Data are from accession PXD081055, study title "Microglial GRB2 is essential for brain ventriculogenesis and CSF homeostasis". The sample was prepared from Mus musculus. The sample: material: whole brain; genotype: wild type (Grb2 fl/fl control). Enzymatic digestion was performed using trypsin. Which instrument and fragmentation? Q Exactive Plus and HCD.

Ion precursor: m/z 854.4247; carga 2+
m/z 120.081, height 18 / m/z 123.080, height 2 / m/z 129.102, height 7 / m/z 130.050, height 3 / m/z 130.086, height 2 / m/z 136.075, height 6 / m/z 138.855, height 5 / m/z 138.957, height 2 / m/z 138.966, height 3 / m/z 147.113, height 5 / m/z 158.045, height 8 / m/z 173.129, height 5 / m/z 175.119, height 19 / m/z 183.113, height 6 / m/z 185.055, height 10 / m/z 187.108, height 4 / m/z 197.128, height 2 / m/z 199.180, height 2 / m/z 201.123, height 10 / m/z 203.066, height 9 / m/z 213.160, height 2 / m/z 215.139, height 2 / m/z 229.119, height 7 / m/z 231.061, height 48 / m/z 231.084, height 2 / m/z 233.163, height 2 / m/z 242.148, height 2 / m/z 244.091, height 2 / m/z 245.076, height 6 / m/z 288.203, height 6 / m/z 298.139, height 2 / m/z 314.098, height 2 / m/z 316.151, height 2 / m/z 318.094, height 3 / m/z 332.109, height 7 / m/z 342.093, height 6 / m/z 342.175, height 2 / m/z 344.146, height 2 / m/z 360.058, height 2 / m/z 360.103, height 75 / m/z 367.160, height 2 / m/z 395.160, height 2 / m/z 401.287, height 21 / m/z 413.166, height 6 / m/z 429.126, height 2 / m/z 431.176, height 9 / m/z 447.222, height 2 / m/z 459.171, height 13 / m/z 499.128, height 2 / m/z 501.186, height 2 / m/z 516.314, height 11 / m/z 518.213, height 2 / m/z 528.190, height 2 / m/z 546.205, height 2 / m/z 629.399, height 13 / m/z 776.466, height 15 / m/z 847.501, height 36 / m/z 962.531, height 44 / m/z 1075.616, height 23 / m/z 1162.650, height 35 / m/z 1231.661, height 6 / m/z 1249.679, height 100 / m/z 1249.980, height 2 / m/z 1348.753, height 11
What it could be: {"N(deam)DEVSSLDAFLDLIR": 0.98}
Modified residues: deamidation on N1 | Elemental formula: C74H118N18O28 | Calculated monoisotopic mass: 1706.8363 Da | Error: -0.8 ppm | Explained intensity: 86% | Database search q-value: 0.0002 | Source protein: Excitatory amino acid transporter 2 (Slc1a2, P43006) | Location: 159-173 | Order taken from the database: N1-D2
Assigned peaks:
120.081: imm. F
173.129: internal SL-CO
175.119: y1+
183.113: internal SL-H2O
187.108: internal VS
201.123: internal SL
203.066: a2+
229.119: internal EV
231.061: b2+
245.076: internal DE
288.203: y2+
298.139: internal EVS-H2O
316.151: internal EVS
332.109: a3+
342.093: b3-H2O+
344.146: internal DEV
360.103: b3+
401.287: y3+
431.176: a4+
447.222: internal LDAF
459.171: b4+
516.314: y4+
518.213: a5+
528.190: b5-H2O+
546.205: b5+
629.399: y5+
776.466: y6+
847.501: y7+
962.531: y8+
1075.616: y9+
1162.650: y10+
1231.661: y11-H2O+
1249.679: y11+
1348.753: y12+